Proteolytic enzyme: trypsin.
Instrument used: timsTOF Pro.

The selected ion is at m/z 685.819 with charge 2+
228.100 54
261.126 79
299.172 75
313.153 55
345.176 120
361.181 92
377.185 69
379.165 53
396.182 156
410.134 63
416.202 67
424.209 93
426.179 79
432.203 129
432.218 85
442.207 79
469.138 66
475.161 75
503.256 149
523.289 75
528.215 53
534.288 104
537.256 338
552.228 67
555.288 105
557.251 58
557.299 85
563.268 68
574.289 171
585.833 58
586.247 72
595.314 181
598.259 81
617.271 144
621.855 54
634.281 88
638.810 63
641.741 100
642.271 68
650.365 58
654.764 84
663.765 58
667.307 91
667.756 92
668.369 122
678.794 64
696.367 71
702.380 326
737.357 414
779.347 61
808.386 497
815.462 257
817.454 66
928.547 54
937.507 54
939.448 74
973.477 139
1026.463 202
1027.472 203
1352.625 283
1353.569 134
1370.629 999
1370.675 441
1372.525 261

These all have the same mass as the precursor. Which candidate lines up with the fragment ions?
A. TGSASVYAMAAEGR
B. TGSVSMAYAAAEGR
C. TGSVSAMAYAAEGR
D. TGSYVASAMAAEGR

TGSVSMAYAAAEGR, candidate B.

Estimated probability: 99%
Ion assignments: 361.181 -> y3 | 432.218 -> y4 | 503.256 -> y5 | 574.289 -> y6 | 737.357 -> y7 | 808.386 -> y8 | 939.448 -> y9 | 1026.463 -> y10 | 563.268 -> y11++ | 345.176 -> b4 | 432.203 -> b5 | 634.281 -> b7 | 396.182 -> y8-NH3++ | 228.100 -> b3-H2O | 779.347 -> b8-H2O | 1370.629 -> prec | 1027.472 -> y10 isotope